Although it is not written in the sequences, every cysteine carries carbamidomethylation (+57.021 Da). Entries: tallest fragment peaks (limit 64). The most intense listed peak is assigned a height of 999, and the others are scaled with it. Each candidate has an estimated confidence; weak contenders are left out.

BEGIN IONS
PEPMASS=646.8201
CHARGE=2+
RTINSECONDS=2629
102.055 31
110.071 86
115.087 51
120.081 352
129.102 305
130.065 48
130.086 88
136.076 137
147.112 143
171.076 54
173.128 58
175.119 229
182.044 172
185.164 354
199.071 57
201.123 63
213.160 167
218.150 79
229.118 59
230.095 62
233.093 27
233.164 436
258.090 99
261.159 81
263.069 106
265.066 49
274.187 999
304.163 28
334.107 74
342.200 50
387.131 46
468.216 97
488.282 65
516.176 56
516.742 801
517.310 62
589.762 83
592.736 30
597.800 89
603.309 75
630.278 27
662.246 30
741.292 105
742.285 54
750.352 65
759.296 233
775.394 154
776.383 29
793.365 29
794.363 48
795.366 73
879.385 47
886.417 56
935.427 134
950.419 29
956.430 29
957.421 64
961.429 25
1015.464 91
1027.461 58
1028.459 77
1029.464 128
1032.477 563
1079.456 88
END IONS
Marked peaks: y1+ +R (175.12) | y2+ +V (274.19) | y4+ +KD (517.31) | y6+ +EE (775.39) | y7+ +C (935.43) | y7++ (468.22) | y8+ +P (1032.48) | y8++ (516.74) | b2+ +FL (261.16) | b7-H2O+ (886.42) | a2+ (233.16) | internal-PC-CO (230.10) | internal-PC (258.09) | internal-PCE (387.13) | internal-PCEE (516.18) | internal-PCEEKD (759.30) | E immonium (102.06) | F immonium (120.08)
Sequence: FLPCEEKDVR 99%
Calculated monoisotopic mass: 1291.6231 Da; From protein: Disintegrin and metalloproteinase domain-containing protein 7 (ADAM7, Q9H2U9); Position in protein: 546-555; Measured neutral mass: 1291.626 Da; Stretches of unproven order: F1-L2, K7-D8

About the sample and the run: This sample is of Homo sapiens origin. Recorded for this sample: material: ejaculated spermatozoa. The digest was prepared with trypsin. Fragmentation: HCD.